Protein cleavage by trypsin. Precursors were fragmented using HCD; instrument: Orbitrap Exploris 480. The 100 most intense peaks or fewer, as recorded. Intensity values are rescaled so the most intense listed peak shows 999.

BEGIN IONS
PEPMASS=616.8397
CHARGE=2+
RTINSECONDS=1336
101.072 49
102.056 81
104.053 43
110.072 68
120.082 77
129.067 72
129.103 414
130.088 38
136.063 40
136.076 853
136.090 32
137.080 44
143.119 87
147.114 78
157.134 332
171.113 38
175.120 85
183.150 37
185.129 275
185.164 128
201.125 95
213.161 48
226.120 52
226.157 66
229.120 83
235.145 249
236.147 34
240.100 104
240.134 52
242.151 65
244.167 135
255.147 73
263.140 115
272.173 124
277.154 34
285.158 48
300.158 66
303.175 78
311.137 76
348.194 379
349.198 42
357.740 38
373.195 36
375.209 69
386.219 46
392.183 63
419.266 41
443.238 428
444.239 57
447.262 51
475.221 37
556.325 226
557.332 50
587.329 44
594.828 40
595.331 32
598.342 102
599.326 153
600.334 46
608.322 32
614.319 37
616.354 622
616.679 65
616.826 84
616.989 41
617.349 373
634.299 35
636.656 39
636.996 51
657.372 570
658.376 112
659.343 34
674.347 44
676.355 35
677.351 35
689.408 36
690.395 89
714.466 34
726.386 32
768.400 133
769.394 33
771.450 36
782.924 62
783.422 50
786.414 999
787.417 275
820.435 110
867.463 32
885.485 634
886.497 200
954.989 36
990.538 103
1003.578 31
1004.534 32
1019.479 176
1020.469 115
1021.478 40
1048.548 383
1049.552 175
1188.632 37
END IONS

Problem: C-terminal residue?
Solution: R (arginine).

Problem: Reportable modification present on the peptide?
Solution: None.

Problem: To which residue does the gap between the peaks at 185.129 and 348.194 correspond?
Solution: A residue mass of 163.063, that of tyrosine (Y), matches the observed gap of 163.065.

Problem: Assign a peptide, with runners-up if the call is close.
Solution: ALYVETIGNPR
Match confidence: 0.99

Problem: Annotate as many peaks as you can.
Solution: 102.056 -> immonium E; 136.076 -> immonium Y; 137.080 -> immonium Y isotope; 143.119 -> internal-IG-CO; 157.134 -> a2; 171.113 -> internal-IG; 175.120 -> y1; 185.129 -> b2; 201.125 -> internal-VE-CO; 229.120 -> internal-VE; 235.145 -> internal-YV-CO; 236.147 -> internal-YV-CO isotope; 255.147 -> y2-NH3; 263.140 -> internal-YV; 272.173 -> y2; 277.154 -> internal-LY; 285.158 -> internal-IGN; 348.194 -> b3; 349.198 -> b3 isotope; 386.219 -> y3; 392.183 -> internal-YVE; 419.266 -> a4; 443.238 -> y4; 444.239 -> y4 isotope; 447.262 -> b4; 556.325 -> y5; 557.332 -> y5 isotope; 608.322 -> precursor-NH3++; 657.372 -> y6; 658.376 -> y6 isotope; 659.343 -> b6-H2O; 677.351 -> b6; 768.400 -> y7-H2O; 786.414 -> y7; 787.417 -> y7 isotope; 867.463 -> y8-H2O; 885.485 -> y8; 1048.548 -> y9; 1049.552 -> y9 isotope

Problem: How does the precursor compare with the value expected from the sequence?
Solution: The m/z should be 616.8353 in theory, so the error is +7.1 ppm.

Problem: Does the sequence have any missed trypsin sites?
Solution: No, none.